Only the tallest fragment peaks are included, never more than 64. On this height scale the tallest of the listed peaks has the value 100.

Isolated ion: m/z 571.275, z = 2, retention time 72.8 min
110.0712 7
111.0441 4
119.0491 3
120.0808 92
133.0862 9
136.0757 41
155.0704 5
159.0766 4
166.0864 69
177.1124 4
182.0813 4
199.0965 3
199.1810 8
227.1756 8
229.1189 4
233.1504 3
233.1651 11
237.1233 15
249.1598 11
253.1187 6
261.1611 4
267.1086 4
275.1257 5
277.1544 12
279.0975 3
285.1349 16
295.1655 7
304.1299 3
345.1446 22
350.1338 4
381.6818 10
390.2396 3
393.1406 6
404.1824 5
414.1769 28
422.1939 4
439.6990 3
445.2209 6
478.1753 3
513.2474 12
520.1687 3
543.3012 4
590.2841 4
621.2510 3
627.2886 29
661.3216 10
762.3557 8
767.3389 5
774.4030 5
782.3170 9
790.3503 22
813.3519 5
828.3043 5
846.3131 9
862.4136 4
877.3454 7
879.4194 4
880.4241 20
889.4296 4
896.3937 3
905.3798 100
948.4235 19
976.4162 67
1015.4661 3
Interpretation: HHFPAAIDSF, probability 0.99
Modifications: none
Elemental formula: C54H72N14O14
Matched intensity: 27%
Bond coverage: 7 of 9
Protein's organism: Homo sapiens
Order taken from the database: P4-A5
Assignments:
immonium H 110.07
immonium F 120.08
y1 166.09
y2 253.12
b2 275.13
y3-18 350.13
b3-18 404.18
b3 422.19
b8^2 445.22
b5 590.28
b6 661.32
b7 774.40
b8 889.43
Looks chimeric with: FHEVGGYDAF [z=2] - y2 237.12, b2 285.13, b3 414.18, b4 513.25, b6 627.29, b7 790.35, b8 905.38, b9 976.42

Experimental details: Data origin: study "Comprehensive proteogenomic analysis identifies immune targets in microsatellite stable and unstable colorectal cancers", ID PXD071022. Organism of origin: Homo sapiens. Sample conditions: material: primary tumor tissue (colon); clinical group: colorectal adenocarcinoma; extract: HLA class I peptides (W6/32 immunoprecipitation). Enzyme: none (no digestion step). The instrument in this experiment was Orbitrap Ascend.